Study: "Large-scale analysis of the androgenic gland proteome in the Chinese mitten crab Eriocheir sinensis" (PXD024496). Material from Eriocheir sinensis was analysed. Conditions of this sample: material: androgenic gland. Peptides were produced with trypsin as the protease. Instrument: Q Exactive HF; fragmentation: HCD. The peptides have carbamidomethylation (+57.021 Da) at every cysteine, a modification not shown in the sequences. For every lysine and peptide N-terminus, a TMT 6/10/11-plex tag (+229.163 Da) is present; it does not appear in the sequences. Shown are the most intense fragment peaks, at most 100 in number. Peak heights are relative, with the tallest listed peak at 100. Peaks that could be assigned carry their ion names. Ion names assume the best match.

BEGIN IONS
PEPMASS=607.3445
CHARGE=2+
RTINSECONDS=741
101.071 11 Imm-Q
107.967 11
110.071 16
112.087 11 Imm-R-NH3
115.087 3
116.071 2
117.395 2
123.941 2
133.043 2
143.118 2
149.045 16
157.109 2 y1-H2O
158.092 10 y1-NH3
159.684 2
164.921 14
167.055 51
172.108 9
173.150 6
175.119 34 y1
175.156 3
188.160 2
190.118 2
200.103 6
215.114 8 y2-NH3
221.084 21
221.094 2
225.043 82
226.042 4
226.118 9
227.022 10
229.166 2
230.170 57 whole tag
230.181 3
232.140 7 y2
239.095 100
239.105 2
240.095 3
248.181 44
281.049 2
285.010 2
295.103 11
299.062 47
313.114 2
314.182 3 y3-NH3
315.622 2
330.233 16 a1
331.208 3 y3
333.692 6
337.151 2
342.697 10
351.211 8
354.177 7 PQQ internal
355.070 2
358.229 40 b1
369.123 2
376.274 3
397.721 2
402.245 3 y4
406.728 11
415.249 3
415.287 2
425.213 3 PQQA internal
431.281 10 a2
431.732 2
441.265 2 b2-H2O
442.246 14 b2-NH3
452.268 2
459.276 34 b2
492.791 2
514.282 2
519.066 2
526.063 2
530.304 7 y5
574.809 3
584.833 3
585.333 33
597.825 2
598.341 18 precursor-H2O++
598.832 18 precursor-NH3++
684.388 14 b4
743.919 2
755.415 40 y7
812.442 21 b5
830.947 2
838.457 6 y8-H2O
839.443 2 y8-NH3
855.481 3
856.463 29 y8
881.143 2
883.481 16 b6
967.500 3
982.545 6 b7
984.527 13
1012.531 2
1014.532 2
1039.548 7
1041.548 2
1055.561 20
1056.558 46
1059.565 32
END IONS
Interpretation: QTPQQAVGR (0.99)
PTMs: only the fixed ones | Formula: C48[13C]4H89N16[15N]O16 | Calculated monoisotopic mass: 1212.6778 Da | Cleavages seen: 7 of 8 | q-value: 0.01 | Observed mass: 1212.674 Da | Termini: one end was not made by the enzyme | Stretches of unproven order: P3-Q4